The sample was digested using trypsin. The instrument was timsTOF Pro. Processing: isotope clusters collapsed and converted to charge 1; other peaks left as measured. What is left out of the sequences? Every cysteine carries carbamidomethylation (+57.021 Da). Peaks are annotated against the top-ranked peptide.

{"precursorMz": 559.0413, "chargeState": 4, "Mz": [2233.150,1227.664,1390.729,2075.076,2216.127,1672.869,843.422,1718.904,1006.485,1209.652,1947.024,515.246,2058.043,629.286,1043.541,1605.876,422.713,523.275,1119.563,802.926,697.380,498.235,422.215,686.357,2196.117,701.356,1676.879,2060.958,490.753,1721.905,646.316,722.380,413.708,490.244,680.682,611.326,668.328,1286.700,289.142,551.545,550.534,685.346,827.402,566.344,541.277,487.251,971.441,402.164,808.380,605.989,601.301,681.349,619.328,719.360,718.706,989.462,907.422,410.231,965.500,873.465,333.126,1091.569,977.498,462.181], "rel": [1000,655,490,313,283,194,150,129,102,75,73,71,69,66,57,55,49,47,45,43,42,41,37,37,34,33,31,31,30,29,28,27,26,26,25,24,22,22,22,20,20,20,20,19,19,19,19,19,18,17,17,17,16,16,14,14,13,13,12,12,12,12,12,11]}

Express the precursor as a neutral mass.
Applying (m/z − 1.00728) × 4 yields 2232.136 Da.

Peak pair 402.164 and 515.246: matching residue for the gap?
The gap amounts to 113.082; the matching residue is leucine or isoleucine (L/I) at residue mass 113.084.

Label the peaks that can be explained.
566.344 → y5
1043.541 → y8
1227.664 → y10
1390.729 → y11
802.926 → y12++
1718.904 → y13
611.326 → y14+++
1947.024 → y15
2075.076 → y16
402.164 → b4
515.246 → b5
629.286 → b6
843.422 → b7
422.215 → b7++
1006.485 → b8
1119.563 → b9
965.500 → y15-NH3++
2058.043 → y16-NH3
989.462 → b8-NH3
487.251 → a5
1091.569 → a9
2233.150 → p

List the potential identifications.
1) ASQDINK[+86.0368]YIAWYQHKPGK: 90%

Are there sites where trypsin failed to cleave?
The peptide contains none.

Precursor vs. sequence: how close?
Against the calculated m/z of 559.0405, the error is +1.5 ppm.

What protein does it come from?
Anti-CEA 79 single chain Fv (Q921A6), residues 158 to 175; it is shared, with other genes numbering 1.

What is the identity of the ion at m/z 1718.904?
The m/z 1718.904 peak is y13, meaning the last 13 residues (NKYIAWYQHKPGK), charge 1+.